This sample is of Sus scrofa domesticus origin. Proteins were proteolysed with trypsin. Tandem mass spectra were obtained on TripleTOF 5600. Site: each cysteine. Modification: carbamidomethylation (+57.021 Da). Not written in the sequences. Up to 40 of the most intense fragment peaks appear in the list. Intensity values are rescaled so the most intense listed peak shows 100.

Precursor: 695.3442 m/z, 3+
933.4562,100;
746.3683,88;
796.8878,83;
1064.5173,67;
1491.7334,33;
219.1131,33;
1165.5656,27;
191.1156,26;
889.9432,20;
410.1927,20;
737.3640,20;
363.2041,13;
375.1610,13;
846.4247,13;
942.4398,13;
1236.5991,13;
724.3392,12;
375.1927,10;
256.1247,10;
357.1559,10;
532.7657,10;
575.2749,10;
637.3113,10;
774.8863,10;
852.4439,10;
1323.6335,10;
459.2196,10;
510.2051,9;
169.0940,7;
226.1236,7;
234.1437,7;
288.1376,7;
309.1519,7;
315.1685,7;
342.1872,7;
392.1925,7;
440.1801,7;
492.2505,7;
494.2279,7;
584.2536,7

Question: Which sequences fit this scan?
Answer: AFSSVTPASATPDKSHHTSR
Reliability: confident, 99%

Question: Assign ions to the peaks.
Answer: [(363.2041, "y3"), (637.3113, "y5"), (724.3392, "y6"), (852.4439, "y7"), (1064.5173, "y9"), (532.7657, "y9++"), (1165.5656, "y10"), (1236.5991, "y11"), (1323.6335, "y12"), (1491.7334, "y14"), (746.3683, "y14++"), (796.8878, "y15++"), (846.4247, "y16++"), (889.9432, "y17++"), (933.4562, "y18++"), (219.1131, "b2"), (492.2505, "b5"), (737.3640, "y14-H2O++"), (288.1376, "b3-H2O"), (375.1610, "b4-H2O"), (575.2749, "b6-H2O"), (191.1156, "a2")]

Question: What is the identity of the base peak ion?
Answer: The annotation at m/z 933.4562 is y18++, which stands for the last 18 residues (SSVTPASATPDKSHHTSR), charge 2+.

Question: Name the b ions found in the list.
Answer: b2 and b5.

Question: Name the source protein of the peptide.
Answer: Ubiquilin like (UBQLNL, A0A8D0YFU5), residues 336 to 355 (other genes whose proteins hold it: 5).